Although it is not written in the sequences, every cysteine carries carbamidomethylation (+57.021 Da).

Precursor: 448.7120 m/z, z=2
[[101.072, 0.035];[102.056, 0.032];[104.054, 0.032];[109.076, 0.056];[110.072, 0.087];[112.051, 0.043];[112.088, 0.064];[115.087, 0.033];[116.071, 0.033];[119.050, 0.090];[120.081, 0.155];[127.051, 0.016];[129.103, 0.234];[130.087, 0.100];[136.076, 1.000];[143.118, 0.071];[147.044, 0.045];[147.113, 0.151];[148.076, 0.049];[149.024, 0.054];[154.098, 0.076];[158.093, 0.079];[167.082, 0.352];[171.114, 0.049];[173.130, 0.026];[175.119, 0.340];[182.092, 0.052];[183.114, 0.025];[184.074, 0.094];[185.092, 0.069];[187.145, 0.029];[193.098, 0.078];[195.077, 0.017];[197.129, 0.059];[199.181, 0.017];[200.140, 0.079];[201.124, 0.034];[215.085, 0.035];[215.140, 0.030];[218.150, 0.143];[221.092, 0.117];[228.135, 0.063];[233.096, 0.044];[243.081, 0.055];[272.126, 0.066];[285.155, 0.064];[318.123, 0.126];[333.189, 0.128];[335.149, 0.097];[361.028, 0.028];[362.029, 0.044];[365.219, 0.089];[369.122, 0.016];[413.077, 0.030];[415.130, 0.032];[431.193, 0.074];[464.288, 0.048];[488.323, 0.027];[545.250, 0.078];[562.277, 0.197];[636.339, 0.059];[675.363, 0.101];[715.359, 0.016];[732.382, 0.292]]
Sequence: EMGDVFAK
How sure: very high
Theoretical neutral mass: 895.4110 Da
Error: -1.7 ppm
Share of listed intensity explained: 22%
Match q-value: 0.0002
Fragment annotation: 102.056 (a(1)), 104.054 (immonium M), 120.081 (immonium F), 129.103 (y(1)-H2O), 130.087 (y(1)-NH3), 147.113 (y(1)), 200.140 (y(2)-H2O), 201.124 (y(2)-NH3), 218.150 (y(2)), 233.096 (a(2)), 243.081 (b(2)-H2O), 365.219 (y(3)), 415.130 (b(4)-H2O), 464.288 (y(4)), 636.339 (y(6))

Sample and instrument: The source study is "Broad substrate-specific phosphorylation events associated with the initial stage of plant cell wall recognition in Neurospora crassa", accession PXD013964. organism=Neurospora crassa. Recorded for this sample: strain: FGSC 2489; genotype: wild type; medium: Vogel's salts, pre-grown on 2% sucrose; treatment: D-xylose; dose: 2 mM; time: 2 minute; extract: IMAC phosphopeptide enrichment. The protease here was trypsin. The instrument in this experiment was Q Exactive.